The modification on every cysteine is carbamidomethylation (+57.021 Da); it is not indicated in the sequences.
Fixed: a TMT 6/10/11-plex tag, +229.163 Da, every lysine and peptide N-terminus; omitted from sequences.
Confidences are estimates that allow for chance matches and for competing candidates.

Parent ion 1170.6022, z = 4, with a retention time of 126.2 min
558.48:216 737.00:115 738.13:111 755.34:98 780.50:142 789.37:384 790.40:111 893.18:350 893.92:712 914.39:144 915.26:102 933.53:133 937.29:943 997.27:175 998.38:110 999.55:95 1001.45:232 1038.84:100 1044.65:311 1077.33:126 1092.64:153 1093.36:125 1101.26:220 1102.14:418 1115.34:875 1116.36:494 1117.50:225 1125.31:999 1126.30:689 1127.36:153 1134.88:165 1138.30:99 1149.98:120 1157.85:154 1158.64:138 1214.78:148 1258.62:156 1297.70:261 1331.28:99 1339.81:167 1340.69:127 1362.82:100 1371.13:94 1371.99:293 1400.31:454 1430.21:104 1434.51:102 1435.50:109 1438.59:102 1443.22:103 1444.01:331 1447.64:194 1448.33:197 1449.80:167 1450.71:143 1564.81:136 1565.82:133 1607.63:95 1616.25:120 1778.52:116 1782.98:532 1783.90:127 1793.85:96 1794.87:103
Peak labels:
- y5, 789.37
- y8 +PQT, 1115.34
- y10++ +SK, 780.50
- y12++ +PE, 893.18
- y13++ +S, 937.29
- y15++ +SQ, 1044.65
- y16++ +N(+0.98), 1102.14
- y19++ +SLL, 1258.62
- y21++ +PE, 1371.99
- y22++ +G, 1400.31
- y23++ +S, 1444.01
- y26++ +DTQ, 1616.25
- b4, 755.34
- b6 +QN, 997.27
- b7 +Q, 1125.31
- b13, 1793.85
- b22++, 1339.81
- b24++ +QS, 1447.64
- b28++, 1782.98
- b24-H2O++, 1438.59
- y9++ or b4-H2O, 737.00
- y7-NH3 or y14++, 1001.45
- y5 isotope, 790.40
- b6 isotope, 998.38
- y8 isotope, 1116.36
- b7 isotope, 1126.30
- b13 isotope, 1794.87
Best hit: FYSQQNQPNLDTQSGPESLLN(+0.98)SQSPESKPQTPSQTK [65%]; alternatively FYSQQNQPNLDTQSGPESLLNSQ(+0.98)SPESKPQTPSQTK [15%]; alternatively FYSQQNQPNLDTQSGPESLLNSQSPESKPQTPSQTK via the M+1 peak [5%]
From protein: Zinc finger MYM-type protein 3 (ZMYM3, Q14202); Location: 751-786; Organism: Homo sapiens

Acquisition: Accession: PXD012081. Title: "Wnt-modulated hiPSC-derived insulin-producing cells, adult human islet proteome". The sample is from Homo sapiens. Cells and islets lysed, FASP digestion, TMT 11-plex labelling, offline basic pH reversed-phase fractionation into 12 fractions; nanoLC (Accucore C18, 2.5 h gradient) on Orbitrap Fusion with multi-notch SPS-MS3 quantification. Recorded for this sample: run type: fraction series; material: hiPSC-derived pancreatic endocrine cells and adult pancreatic islets (mixed in TMT pool); extract: basic pH reversed-phase peptide fraction. Proteins were cut into peptides with trypsin. For these measurements the instrument was Orbitrap Fusion and fragmentation was done by CID. MS2 resolution: low (0.5 m/z tolerance).